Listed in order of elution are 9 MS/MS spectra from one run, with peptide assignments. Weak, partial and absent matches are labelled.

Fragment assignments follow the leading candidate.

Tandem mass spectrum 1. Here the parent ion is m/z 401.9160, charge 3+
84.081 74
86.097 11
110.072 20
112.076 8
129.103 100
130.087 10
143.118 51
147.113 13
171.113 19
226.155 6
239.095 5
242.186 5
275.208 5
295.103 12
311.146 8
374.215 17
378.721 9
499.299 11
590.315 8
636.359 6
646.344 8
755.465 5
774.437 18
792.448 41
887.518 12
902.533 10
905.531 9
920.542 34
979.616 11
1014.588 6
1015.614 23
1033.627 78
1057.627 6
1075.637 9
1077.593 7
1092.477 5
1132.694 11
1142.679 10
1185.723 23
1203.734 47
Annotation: [(84.081, "immonium K-NH3"), (86.097, "immonium L/I"), (110.072, "immonium H"), (129.103, "y1-H2O"), (130.087, "y1-NH3"), (143.118, "a2"), (147.113, "y1"), (171.113, "b2"), (226.155, "b5-H2O++"), (242.186, "int. LK"), (275.208, "y2"), (499.299, "y4"), (636.359, "y5"), (774.437, "y7-H2O"), (792.448, "y7"), (902.533, "y8-H2O"), (920.542, "y8"), (1015.614, "y9-H2O"), (1033.627, "y9"), (1057.627, "b10"), (1132.694, "y10"), (1203.734, "precursor")]
Assignment: AVLKGVHSHKK (firm)
Mods: none; Molecular formula: C54H94N18O13; Error: +1.2 ppm

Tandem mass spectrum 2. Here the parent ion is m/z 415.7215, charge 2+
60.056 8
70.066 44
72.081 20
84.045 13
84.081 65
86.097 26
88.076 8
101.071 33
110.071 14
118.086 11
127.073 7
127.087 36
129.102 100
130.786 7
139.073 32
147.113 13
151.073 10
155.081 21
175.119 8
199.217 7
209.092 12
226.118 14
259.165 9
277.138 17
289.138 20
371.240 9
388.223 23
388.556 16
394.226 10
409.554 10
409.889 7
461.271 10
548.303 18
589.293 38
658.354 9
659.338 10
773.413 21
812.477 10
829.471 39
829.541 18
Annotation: [(70.066, "immonium P"), (72.081, "immonium V"), (84.045, "immonium Q-NH3"), (84.081, "immonium K-NH3"), (101.071, "immonium Q"), (118.086, "y1"), (127.087, "a2"), (155.081, "b2"), (461.271, "y5"), (548.303, "y6"), (658.354, "y7-H2O"), (659.338, "y7-NH3"), (773.413, "y8")]
Assignment: GPQSGKSAV (firm)
Mods: none; Molecular formula: C34H59N11O13; Error: -1.1 ppm

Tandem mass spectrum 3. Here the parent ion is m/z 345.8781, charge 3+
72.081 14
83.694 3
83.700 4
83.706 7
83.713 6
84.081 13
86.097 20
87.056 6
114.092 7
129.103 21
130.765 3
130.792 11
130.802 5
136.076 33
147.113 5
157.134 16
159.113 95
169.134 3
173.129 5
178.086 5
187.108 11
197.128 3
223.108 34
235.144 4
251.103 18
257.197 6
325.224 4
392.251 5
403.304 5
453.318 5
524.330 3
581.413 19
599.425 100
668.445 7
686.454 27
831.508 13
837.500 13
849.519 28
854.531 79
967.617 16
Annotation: [(72.081, "immonium V"), (84.081, "immonium K-NH3"), (129.103, "y1-H2O"), (136.076, "immonium Y"), (147.113, "y1"), (159.113, "a2"), (169.134, "int. PV-CO"), (187.108, "b2"), (197.128, "int. PV"), (223.108, "int. YS-CO"), (251.103, "int. YS"), (257.197, "y2-H2O"), (325.224, "int. PVK"), (403.304, "y3"), (453.318, "int. PVKK"), (599.425, "y5"), (668.445, "y6-H2O"), (686.454, "y6"), (831.508, "y7-H2O"), (849.519, "y7")]
Assignment: SVYSPVKKK (firm)
Mods: none; Molecular formula: C48H82N12O13; Error: +0.0 ppm

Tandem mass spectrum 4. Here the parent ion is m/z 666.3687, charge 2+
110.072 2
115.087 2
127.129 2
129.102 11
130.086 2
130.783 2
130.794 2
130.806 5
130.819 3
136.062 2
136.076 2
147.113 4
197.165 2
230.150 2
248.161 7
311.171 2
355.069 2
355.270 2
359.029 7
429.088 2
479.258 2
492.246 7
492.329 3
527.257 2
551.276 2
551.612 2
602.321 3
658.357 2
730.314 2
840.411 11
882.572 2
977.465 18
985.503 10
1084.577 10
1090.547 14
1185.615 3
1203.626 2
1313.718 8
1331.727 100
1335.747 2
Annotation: [(110.072, "immonium H"), (129.102, "y1-H2O"), (130.086, "y1-NH3"), (136.076, "immonium Y"), (147.113, "y1"), (230.150, "y2-H2O"), (248.161, "y2"), (355.270, "b3"), (492.329, "b4"), (602.321, "y10++"), (840.411, "y7"), (977.465, "y8"), (985.503, "b8"), (1084.577, "b9"), (1090.547, "y9"), (1185.615, "b10"), (1203.626, "y10"), (1331.727, "precursor")]
Assignment: KLLHSENYVTK (firm)
Mods: none; Molecular formula: C60H98N16O18; Error: -1.2 ppm

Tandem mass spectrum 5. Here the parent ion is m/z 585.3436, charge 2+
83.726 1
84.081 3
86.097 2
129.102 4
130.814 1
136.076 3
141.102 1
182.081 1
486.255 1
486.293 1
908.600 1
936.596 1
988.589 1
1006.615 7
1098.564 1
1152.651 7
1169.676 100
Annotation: [(84.081, "immonium K-NH3"), (86.097, "immonium L/I"), (136.076, "immonium Y"), (182.081, "y1"), (486.293, "b8-NH3++"), (988.589, "b8"), (1169.676, "precursor")]
Assignment: KLRGRTLYY (tentative)

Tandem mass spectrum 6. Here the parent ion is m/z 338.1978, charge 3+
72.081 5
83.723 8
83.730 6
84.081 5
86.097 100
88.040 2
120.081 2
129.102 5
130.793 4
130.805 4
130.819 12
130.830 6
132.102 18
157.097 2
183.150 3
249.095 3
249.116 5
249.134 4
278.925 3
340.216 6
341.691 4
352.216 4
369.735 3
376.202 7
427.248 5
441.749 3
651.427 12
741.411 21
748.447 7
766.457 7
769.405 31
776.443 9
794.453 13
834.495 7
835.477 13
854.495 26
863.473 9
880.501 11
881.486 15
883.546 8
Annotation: [(84.081, "immonium K-NH3"), (86.097, "immonium L/I"), (88.040, "immonium D"), (132.102, "y1"), (157.097, "a2"), (340.216, "b6++"), (766.457, "a7"), (776.443, "b7-H2O"), (794.453, "b7"), (863.473, "b8-H2O"), (881.486, "b8")]
Assignment: SPRKPIDSL (good)
Mods: none; Molecular formula: C44H77N13O14; Error: +0.3 ppm

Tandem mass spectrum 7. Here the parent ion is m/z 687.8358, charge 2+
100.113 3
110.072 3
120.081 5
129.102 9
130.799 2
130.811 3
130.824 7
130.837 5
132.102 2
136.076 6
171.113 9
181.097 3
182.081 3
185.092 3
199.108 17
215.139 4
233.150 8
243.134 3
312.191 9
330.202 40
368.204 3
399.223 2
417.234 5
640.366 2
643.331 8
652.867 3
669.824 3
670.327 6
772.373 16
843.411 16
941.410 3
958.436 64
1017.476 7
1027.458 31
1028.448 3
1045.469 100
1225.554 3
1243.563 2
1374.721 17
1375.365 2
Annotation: [(120.081, "immonium F"), (132.102, "y1"), (171.113, "int. PT-CO"), (181.097, "int. PT-H2O"), (185.092, "int. SP"), (199.108, "int. PT"), (215.139, "y2-H2O"), (233.150, "y2"), (312.191, "y3-H2O"), (330.202, "y3"), (368.204, "b3"), (399.223, "y4-H2O"), (417.234, "y4"), (643.331, "b5"), (772.373, "b6"), (843.411, "b7"), (941.410, "b8-NH3"), (958.436, "b8"), (1017.476, "a9"), (1027.458, "b9-H2O"), (1028.448, "b9-NH3"), (1045.469, "b9"), (1225.554, "b11-H2O"), (1243.563, "b11")]
Assignment: NPRFQEADSPTL (firm)
Mods: none; Molecular formula: C59H91N17O21; Error: -0.4 ppm

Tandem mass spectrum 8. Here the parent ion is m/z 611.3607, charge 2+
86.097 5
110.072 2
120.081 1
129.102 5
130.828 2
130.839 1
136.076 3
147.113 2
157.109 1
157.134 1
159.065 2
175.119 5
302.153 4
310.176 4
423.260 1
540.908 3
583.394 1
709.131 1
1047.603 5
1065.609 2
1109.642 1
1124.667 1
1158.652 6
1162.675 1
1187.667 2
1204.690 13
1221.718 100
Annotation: [(86.097, "immonium L/I"), (136.076, "immonium Y"), (157.109, "y1-H2O"), (175.119, "y1"), (1047.603, "b8"), (1065.609, "y8"), (1221.718, "precursor")]
Assignment: RLYEMILKR (good)
Mods: none; Molecular formula: C55H96N16O13S; Error: +0.4 ppm

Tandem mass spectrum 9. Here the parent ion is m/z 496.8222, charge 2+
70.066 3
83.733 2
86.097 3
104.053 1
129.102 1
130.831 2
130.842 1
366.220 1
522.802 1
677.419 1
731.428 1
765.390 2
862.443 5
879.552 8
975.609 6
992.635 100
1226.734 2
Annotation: [(70.066, "immonium P"), (86.097, "immonium L/I"), (366.220, "b7-NH3++"), (677.419, "b6"), (731.428, "b7-NH3"), (992.635, "precursor")]
Assignment: RVAPPRALL (tentative)

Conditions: The analysed material came from Homo sapiens. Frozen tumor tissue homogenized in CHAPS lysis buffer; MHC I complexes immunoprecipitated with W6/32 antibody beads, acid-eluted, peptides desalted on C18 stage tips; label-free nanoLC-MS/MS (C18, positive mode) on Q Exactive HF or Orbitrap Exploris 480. The sample: material: lung tumor tissue; clinical group: non-small cell lung carcinoma; extract: MHC class I immunoprecipitation (W6/32), eluted peptides. Protease treatment was omitted before the peptides were measured.